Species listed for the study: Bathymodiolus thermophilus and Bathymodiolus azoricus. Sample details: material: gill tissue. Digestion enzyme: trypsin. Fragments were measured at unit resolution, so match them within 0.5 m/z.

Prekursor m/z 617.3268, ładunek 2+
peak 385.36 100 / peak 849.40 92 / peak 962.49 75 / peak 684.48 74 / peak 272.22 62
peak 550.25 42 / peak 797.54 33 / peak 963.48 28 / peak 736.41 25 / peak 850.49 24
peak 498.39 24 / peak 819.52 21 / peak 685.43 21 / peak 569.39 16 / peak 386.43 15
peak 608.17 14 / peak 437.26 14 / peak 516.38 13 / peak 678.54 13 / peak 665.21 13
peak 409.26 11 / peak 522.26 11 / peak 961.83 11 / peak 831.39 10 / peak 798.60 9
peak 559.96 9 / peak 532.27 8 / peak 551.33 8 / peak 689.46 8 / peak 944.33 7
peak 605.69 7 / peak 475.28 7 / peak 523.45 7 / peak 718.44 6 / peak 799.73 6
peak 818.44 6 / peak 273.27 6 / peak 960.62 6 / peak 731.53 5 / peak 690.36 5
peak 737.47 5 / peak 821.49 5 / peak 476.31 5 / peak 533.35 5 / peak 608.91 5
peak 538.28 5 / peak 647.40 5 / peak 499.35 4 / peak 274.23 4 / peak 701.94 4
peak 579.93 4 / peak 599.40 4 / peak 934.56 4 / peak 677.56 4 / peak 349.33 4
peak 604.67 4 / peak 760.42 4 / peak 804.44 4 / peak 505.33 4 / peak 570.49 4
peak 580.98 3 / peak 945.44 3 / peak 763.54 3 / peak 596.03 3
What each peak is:
m/z 272.22: y2
m/z 385.36: y3
m/z 386.43: y3 iso1
m/z 409.26: a4
m/z 437.26: b4
m/z 498.39: y4
m/z 499.35: y4 iso1
m/z 522.26: a5
m/z 532.27: b5-H2O
m/z 550.25: b5
m/z 551.33: b5 iso1
m/z 569.39: y5
m/z 570.49: y5 iso1
m/z 608.17: precursor-H2O²⁺
m/z 647.40: b6-H2O
m/z 665.21: b6
m/z 684.48: y6
m/z 685.43: y6 iso1
m/z 718.44: b7-H2O
m/z 736.41: b7
m/z 737.47: b7 iso1
m/z 797.54: y7
m/z 798.60: y7 iso1
m/z 821.49: a8
m/z 831.39: b8-H2O
m/z 849.40: b8
m/z 850.49: b8 iso1
m/z 934.56: a9
m/z 960.62: y8
m/z 962.49: b9
m/z 963.48: b9 iso1
Peptide: ASDYIDAIIPR
Conf.: almost certain
Modifications: none
Molecular formula: C55H88N14O18
Theoretical neutral mass: 1232.6401 Da
Error: -0.9 ppm
Precursor neutral mass: 1232.639 Da